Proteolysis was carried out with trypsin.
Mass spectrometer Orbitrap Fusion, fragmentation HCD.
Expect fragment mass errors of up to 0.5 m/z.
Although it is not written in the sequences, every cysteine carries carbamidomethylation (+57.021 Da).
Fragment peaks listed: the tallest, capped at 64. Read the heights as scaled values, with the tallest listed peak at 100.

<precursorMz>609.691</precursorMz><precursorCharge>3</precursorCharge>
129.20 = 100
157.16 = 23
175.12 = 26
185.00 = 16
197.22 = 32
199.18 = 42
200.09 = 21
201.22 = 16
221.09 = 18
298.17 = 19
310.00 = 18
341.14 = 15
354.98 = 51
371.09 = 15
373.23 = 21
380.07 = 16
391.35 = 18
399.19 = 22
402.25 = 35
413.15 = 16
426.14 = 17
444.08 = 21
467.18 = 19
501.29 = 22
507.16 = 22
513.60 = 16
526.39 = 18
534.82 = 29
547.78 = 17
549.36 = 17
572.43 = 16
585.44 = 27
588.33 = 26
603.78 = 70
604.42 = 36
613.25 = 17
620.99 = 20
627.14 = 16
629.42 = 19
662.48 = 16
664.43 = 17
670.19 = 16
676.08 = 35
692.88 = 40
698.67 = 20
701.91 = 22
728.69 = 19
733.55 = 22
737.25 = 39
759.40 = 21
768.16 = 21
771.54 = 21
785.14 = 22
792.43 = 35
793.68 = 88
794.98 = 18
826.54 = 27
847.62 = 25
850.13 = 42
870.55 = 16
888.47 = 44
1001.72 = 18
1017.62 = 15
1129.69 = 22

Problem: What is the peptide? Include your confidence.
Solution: KILTLEQIEANKEGIK (confidence 99%)

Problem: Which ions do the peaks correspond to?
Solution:
m/z 129.20: y1-H2O
m/z 793.68: y14++
m/z 603.78: prec-H2O+++
m/z 888.47: y8
m/z 850.13: y15++
m/z 737.25: y13++
m/z 534.82: b9++
m/z 826.54: b7
m/z 501.29: y9++
m/z 1129.69: y10
m/z 759.40: y7
m/z 1001.72: y9

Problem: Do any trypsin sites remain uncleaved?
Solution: 2; cleavage was missed after K1 and K12.